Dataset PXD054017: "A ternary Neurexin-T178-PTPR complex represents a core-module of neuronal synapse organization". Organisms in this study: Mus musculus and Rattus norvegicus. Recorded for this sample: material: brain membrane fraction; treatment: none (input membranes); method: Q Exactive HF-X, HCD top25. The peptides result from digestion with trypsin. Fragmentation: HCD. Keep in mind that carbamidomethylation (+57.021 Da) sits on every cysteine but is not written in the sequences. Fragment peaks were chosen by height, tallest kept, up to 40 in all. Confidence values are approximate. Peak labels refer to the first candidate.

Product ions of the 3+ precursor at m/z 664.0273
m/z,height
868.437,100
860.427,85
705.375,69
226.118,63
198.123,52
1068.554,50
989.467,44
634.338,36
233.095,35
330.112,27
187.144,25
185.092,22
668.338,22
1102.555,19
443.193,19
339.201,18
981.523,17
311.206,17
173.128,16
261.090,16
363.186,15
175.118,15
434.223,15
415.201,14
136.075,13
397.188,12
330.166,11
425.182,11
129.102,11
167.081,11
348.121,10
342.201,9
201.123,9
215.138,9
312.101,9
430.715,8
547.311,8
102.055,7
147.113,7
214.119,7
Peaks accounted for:
147.113	y1 +K
668.338	y12^2+
215.138	b2 +TL
330.166	b3 +D
129.102	y1-H2O
187.144	a2
102.055	immonium E
Peptide candidates:
- TLDLLVPPHKPDEMTVGK (tentative)
Precursor neutral mass: 1989.060 Da
Likely interfering peptide: EMSLYASLASEK/2 at m/z 664.82, with b2 261.090, b3 348.121, y3 363.186, y4 434.223, y5 547.311, y6 634.338, y7 705.375, y8 868.437, y9 981.523, y10 1068.554